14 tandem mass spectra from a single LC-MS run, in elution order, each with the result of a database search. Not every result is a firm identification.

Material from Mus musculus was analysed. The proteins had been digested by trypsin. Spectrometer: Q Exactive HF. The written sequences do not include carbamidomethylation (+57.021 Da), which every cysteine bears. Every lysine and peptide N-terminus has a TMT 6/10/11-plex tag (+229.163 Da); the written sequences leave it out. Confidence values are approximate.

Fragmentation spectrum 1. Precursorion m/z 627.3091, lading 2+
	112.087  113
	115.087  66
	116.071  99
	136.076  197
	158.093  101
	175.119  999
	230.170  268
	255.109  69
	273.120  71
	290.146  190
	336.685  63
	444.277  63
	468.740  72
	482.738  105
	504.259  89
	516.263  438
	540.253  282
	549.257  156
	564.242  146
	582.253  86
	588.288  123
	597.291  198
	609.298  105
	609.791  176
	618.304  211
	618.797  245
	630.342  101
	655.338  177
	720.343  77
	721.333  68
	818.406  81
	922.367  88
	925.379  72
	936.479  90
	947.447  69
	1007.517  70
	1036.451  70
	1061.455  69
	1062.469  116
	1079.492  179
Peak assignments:
175.119	y1 +R
290.146	y2 +D
582.253	y4 +YE
516.263	b4
336.685	b5 2+ +R
482.738	b7 2+ +YE
1079.492	b8 +D
540.253	b8 2+
158.093	y1-NH3
273.120	y2-NH3
564.242	y4-H2O
720.343	y5-H2O
721.333	y5-NH3
655.338	b5-NH3
818.406	b6-NH3
947.447	b7-NH3
1062.469	b8-NH3
618.304	prec-H2O 2+
618.797	prec-NH3 2+
112.087	imm(R-NH3)
136.076	imm(Y)
230.170	cleaved tag
Possible peptides:
#1 GGGDRYEDR (0.99)

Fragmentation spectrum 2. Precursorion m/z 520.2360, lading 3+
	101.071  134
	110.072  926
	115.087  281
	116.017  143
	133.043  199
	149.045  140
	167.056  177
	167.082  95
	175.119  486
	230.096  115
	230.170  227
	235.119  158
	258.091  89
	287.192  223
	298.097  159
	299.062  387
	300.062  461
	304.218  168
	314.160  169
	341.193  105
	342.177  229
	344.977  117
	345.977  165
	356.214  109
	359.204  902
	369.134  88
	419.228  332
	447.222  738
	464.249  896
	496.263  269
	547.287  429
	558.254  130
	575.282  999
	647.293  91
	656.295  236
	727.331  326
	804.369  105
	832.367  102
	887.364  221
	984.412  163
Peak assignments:
175.119	y1 +R
359.204	y3 +PS
496.263	y4 +H
656.295	y5 +C
727.331	y6 +A
887.364	y7 +C
984.412	y8 +P
287.192	b1 +G
447.222	b2 +C
575.282	b3 +Q
832.367	b5 +PC
341.193	y3-H2O
342.177	y3-NH3
558.254	b3-NH3
419.228	a2
547.287	a3
804.369	a5
230.096	internal-PC-CO
235.119	internal-HP
258.091	internal-PC
298.097	internal-CH
369.134	internal-ACH
101.071	imm(Q)
110.072	imm(H)
133.043	imm(C(cam))
230.170	cleaved tag
Possible peptides:
#1 GCQPCACHPSR (0.99)

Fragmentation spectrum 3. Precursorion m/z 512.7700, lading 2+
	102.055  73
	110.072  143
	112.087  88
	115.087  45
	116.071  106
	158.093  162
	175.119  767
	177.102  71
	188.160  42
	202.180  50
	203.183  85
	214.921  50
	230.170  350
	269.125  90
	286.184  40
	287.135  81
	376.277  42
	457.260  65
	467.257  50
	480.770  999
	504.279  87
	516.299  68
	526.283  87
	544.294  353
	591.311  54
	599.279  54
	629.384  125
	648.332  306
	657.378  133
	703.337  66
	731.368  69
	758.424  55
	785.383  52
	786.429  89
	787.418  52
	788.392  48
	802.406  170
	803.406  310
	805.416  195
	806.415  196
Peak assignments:
175.119	y1 +R
504.279	y4 +SIE
591.311	y5 +S
648.332	y6 +G
158.093	y1-NH3
287.135	y2-NH3
457.260	b3-CH4SO
544.294	b4-CH4SO
657.378	b5-CH4SO
480.770	prec-CH4SO 2+
102.055	imm(E)
112.087	imm(R-NH3)
230.170	cleaved tag
Possible peptides:
#1 M(ox)GSSIER (0.98)

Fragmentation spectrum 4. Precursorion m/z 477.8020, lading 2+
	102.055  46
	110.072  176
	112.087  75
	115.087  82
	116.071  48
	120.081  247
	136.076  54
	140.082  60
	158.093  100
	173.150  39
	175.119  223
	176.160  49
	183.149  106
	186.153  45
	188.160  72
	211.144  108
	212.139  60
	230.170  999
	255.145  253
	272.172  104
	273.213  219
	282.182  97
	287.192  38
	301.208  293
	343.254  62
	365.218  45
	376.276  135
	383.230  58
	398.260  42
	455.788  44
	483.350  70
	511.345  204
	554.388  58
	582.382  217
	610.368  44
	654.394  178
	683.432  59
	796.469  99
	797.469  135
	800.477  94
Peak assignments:
175.119	y1 +R
272.172	y2 +P
654.394	y6
301.208	b1 +A
398.260	b2 +P
511.345	b3 +L
582.382	b4 +A
683.432	b5 +T
158.093	y1-NH3
255.145	y2-NH3
273.213	a1
483.350	a3
554.388	a4
282.182	internal-PLA
383.230	internal-PLAT
112.087	imm(R-NH3)
230.170	cleaved tag
Possible peptides:
#1 APLATPR (0.99)

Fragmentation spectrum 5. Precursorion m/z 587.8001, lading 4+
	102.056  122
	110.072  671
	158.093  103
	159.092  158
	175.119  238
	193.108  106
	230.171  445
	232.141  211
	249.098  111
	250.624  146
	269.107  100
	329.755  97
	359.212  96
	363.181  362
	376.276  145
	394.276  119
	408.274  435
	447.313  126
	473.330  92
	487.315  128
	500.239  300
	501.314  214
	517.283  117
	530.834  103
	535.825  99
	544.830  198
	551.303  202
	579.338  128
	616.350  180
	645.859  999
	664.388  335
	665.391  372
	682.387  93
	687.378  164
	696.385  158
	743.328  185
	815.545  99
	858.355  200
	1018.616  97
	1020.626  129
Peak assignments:
175.119	y1 +R
232.141	y2 +G
363.181	y3 +M
500.239	y4 +H
250.624	y4 2+
743.328	y6 +NE
858.355	y7 +D
815.545	b3 +KVE
408.274	b3 2+
501.314	b4 2+ +W
544.830	b5 2+ +S
645.859	b7 2+ +SD
696.385	b8 2+ +T
158.093	y1-NH3
535.825	b5-H2O 2+
579.338	b6-H2O 2+
687.378	b8-H2O 2+
269.107	internal-HM
102.056	imm(E)
110.072	imm(H)
159.092	imm(W)
230.171	cleaved tag
Possible peptides:
#1 KVEWSSDTVDNEHMGR (0.99)

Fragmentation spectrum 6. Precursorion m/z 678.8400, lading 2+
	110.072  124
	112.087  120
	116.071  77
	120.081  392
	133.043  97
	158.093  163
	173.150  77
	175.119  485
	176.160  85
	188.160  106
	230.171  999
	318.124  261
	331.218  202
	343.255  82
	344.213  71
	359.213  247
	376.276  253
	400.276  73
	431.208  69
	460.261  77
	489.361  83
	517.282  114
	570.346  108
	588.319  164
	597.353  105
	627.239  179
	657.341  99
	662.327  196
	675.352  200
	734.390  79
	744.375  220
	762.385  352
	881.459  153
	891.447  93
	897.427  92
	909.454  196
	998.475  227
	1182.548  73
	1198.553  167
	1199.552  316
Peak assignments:
175.119	y1 +R
897.427	y8
998.475	y9 +T
359.213	b1 +E
460.261	b2 +T
517.282	b3 +G
588.319	b4 +A
675.352	b5 +S
762.385	b6 +S
909.454	b7 +F
158.093	y1-NH3
318.124	y2-NH3
431.208	y3-NH3
657.341	b5-H2O
744.375	b6-H2O
891.447	b7-H2O
331.218	a1
734.390	a6
881.459	a7
112.087	imm(R-NH3)
120.081	imm(F)
133.043	imm(C(cam))
230.171	cleaved tag
Possible peptides:
#1 ETGASSFLCR (0.90)

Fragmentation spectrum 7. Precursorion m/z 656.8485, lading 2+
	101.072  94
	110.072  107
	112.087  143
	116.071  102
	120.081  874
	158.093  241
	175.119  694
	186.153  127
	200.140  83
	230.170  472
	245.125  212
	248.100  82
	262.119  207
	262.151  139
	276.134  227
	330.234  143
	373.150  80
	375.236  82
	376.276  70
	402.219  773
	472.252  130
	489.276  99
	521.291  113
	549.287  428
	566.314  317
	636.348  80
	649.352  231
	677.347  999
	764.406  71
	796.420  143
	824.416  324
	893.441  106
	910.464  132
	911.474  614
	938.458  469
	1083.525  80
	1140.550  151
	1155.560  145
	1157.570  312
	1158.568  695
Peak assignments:
175.119	y1 +R
262.151	y2 +S
375.236	y3 +I
489.276	y4 +N
636.348	y5 +F
764.406	y6 +Q
911.474	y7 +F
402.219	b2 +GD
549.287	b3 +F
677.347	b4 +Q
824.416	b5 +F
938.458	b6 +N
158.093	y1-NH3
245.125	y2-NH3
472.252	y4-NH3
521.291	a3
649.352	a4
796.420	a5
910.464	a6
262.119	internal-FN
276.134	internal-FQ
101.072	imm(Q)
112.087	imm(R-NH3)
120.081	imm(F)
230.170	cleaved tag
Possible peptides:
#1 GDFQFNISR (0.99)

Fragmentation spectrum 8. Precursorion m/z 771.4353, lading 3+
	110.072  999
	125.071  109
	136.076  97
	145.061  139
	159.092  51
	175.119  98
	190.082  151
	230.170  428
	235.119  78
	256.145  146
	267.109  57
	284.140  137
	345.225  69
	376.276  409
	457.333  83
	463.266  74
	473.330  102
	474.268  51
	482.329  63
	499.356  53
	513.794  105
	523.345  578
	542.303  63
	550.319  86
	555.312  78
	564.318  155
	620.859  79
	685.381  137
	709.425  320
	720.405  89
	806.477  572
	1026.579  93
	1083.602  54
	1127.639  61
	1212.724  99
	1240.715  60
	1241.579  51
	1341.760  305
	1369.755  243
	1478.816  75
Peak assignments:
376.276	y1 +K
523.345	y2 +F
709.425	y3 +W
806.477	y4 +P
499.356	b2 +LR
1026.579	b7
513.794	b7 2+
564.318	b8 2+ +T
1240.715	b9 +L
620.859	b9 2+
1369.755	b10 +E
685.381	b10 2+
482.329	b2-NH3
555.312	b8-H2O 2+
1212.724	a9
1341.760	a10
235.119	internal-HP
256.145	internal-PW-CO
267.109	internal-EH
284.140	internal-PW
110.072	imm(H)
159.092	imm(W)
230.170	cleaved tag
Possible peptides:
#1 LRPTAEETLEHPWFK (0.99)

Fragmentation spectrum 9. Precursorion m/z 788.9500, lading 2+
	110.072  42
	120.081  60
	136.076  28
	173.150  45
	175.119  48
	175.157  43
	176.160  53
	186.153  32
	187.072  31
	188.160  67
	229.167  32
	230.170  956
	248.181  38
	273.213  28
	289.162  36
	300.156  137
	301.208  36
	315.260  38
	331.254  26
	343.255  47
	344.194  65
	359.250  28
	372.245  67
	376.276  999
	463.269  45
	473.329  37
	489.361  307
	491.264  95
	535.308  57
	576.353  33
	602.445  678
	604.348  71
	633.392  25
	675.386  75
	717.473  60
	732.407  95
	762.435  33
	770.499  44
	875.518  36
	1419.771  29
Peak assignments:
175.119	y1 +R
762.435	b5
875.518	b6 +L
120.081	imm(F)
230.170	cleaved tag
Possible peptides:
#1 TNFLGLLATNQR (0.65)
#2 AFLRARGWTGGR (0.05)
#3 something unlisted (0.30)
The evidence is split between these peptides.

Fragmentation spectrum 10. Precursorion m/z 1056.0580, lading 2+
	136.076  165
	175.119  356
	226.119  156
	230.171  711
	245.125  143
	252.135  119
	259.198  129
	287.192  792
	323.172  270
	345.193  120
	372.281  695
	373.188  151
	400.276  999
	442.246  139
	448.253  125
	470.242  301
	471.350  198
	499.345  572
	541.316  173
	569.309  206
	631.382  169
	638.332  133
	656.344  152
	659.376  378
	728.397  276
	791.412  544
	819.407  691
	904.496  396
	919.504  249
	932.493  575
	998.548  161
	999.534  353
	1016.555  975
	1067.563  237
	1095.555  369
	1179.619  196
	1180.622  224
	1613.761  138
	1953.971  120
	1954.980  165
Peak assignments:
175.119	y1 +R
448.253	y4 +SVS
919.504	y9
1016.555	y10 +P
1179.619	y11 +Y
287.192	b1 +G
400.276	b2 +L
499.345	b3 +V
659.376	b4 +C
819.407	b5 +C
932.493	b6 +L
1095.555	b7 +Y
245.125	y2-NH3
998.548	y10-H2O
999.534	y10-NH3
259.198	a1
372.281	a2
471.350	a3
631.382	a4
791.412	a5
904.496	a6
1067.563	a7
226.119	internal-PGA
252.135	internal-PPG
323.172	internal-PPGA
373.188	internal-PGAF
470.242	internal-PPGAF
569.309	internal-PPGAFV
136.076	imm(Y)
230.171	cleaved tag
1180.622	y11 isotope
Possible peptides:
#1 GLVCCLYPPGAFVSVSR (0.99)

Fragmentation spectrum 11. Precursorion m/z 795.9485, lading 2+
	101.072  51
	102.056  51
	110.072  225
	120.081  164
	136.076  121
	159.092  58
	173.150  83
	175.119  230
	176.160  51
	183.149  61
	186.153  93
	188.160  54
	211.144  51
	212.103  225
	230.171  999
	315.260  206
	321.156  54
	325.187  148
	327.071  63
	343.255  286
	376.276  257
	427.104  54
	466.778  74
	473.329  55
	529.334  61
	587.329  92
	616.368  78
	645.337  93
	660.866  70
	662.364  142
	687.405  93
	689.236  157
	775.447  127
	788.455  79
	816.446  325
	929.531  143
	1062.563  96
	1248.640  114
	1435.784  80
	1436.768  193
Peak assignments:
175.119	y1 +R
662.364	y5
775.447	y6 +I
1062.563	y9 +SAE
1248.640	y10 +W
343.255	b1 +L
529.334	b2 +W
616.368	b3 +S
687.405	b4 +A
816.446	b5 +E
929.531	b6 +I
321.156	y2-NH3
645.337	y5-NH3
315.260	a1
788.455	a5
325.187	internal-IPN
102.056	imm(E)
136.076	imm(Y)
159.092	imm(W)
230.171	cleaved tag
Possible peptides:
#1 LWSAEIPNLYR (0.99)

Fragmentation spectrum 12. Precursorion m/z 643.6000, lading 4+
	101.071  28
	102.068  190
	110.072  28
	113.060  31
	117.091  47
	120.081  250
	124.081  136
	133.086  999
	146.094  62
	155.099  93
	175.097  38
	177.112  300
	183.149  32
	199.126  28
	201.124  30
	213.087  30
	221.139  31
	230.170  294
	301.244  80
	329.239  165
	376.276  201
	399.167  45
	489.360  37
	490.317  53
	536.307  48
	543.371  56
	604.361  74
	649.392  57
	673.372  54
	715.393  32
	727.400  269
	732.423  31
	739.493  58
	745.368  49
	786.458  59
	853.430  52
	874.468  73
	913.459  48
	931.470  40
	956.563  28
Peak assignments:
376.276	y1 +K
490.317	y2 +N
604.361	y3 +N
732.423	y4 +Q
329.239	b1 +V
727.400	b4 +PWD
874.468	b5 +F
715.393	y4-NH3
301.244	a1
399.167	internal-PWD
101.071	imm(Q)
120.081	imm(F)
230.170	cleaved tag
Possible peptides:
#1 VPWDFPPDTTLLDLQNNK (0.90)

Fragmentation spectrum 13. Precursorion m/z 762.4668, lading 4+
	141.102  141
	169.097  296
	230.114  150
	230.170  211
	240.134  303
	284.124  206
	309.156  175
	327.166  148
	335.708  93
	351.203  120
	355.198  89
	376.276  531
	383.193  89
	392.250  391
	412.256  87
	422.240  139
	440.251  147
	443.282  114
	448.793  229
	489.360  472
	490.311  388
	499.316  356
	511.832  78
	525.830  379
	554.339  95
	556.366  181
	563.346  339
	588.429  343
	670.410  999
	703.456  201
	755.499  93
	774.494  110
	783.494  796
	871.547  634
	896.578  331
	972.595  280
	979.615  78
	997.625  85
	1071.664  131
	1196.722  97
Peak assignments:
376.276	y1 +K
489.360	y2 +I
588.429	y3 +V
703.456	y4 +D
774.494	y5 +A
871.547	y6 +P
972.595	y7 +T
1071.664	y8 +V
443.282	b3 +VGG
556.366	b4 +I
670.410	b5 +N
783.494	b6 +L
896.578	b7 +L
997.625	b8 +T
1196.722	b11 +AGA
979.615	b8-H2O
755.499	a6
141.102	internal-PA-CO
169.097	internal-PA
230.114	internal-TAG
240.134	internal-PAA
284.124	internal-PAD
327.166	internal-PAAS
383.193	internal-PADV
440.251	internal-PAASL
230.170	cleaved tag
Possible peptides:
#1 VGGINLLTAGALAGVPAASLVTPADVIK (0.99)

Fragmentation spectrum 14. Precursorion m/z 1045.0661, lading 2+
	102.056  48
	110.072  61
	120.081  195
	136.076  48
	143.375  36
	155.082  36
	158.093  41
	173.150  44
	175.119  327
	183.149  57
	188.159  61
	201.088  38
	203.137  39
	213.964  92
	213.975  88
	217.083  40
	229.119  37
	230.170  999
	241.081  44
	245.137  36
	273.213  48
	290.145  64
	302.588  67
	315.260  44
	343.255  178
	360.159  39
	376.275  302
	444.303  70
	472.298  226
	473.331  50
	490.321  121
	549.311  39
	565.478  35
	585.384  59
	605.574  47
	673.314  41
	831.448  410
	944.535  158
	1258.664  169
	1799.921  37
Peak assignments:
175.119	y1 +R
290.145	y2 +D
1258.664	y11
343.255	b1 +L
472.298	b2 +E
585.384	b3 +L
831.448	b5 +MD
944.535	b6 +I
158.093	y1-NH3
315.260	a1
444.303	a2
360.159	internal-LMD
102.056	imm(E)
230.170	cleaved tag
Possible peptides:
#1 LELMDIIAENVLSEDR (0.90)